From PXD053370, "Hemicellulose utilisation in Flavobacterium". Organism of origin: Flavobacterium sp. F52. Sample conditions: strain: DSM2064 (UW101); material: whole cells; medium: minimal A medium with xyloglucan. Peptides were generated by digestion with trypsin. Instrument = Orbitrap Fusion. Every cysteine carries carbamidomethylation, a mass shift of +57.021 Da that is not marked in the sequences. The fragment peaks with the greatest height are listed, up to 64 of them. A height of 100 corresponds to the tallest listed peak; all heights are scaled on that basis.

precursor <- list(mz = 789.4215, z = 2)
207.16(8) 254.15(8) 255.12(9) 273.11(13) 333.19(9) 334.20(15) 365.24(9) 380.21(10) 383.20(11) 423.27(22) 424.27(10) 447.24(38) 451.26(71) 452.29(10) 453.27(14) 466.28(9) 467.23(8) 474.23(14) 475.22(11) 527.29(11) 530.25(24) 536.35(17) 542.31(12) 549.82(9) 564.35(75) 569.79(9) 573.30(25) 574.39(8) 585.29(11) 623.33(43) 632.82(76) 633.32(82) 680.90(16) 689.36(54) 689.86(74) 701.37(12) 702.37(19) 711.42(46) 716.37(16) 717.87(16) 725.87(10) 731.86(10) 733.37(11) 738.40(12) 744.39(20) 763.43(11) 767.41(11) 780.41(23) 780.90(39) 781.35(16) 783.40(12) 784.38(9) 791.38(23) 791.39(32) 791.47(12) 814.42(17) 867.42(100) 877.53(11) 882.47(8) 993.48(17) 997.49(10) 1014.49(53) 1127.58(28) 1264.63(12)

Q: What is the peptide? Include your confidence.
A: TVLHIFPHWNWK
Est. probability: 99%

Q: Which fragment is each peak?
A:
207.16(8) [unknown] 254.15(8) [unknown] 255.12(9) [unknown] 273.11(13) [unknown] 333.19(9) [y2] 334.20(15) [unknown] 365.24(9) [unknown] 380.21(10) [unknown] 383.20(11) [unknown] 423.27(22) [a4] 424.27(10) [unknown] 447.24(38) [y3] 451.26(71) [b4] 452.29(10) [unknown] 453.27(14) [unknown] 466.28(9) [unknown] 467.23(8) [unknown] 474.23(14) [unknown] 475.22(11) [unknown] 527.29(11) [unknown] 530.25(24) [unknown] 536.35(17) [a5] 542.31(12) [unknown] 549.82(9) [unknown] 564.35(75) [b5] 569.79(9) [unknown] 573.30(25) [unknown] 574.39(8) [unknown] 585.29(11) [unknown] 623.33(43) [b10++] 632.82(76) [y9++] 633.32(82) [y4] 680.90(16) [unknown] 689.36(54) [y10++] 689.86(74) [y10++ 13C] 701.37(12) [unknown] 702.37(19) [unknown] 711.42(46) [b6] 716.37(16) [b11++] 717.87(16) [unknown] 725.87(10) [unknown] 731.86(10) [unknown] 733.37(11) [unknown] 738.40(12) [unknown] 744.39(20) [unknown] 763.43(11) [unknown] 767.41(11) [unknown] 780.41(23) [p-H2O++] 780.90(39) [unknown] 781.35(16) [unknown] 783.40(12) [unknown] 784.38(9) [unknown] 791.38(23) [unknown] 791.39(32) [unknown] 791.47(12) [unknown] 814.42(17) [unknown] 867.42(100) [y6] 877.53(11) [unknown] 882.47(8) [unknown] 993.48(17) [unknown] 997.49(10) [unknown] 1014.49(53) [y7] 1127.58(28) [y8] 1264.63(12) [y9]

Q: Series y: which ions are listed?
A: y2, y3, y4, y6, y7, y8, y9 and y10.

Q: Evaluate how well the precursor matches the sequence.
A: Taking 789.4224 as the calculated m/z, the error equals -1.2 ppm.

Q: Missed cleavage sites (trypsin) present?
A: No missed sites.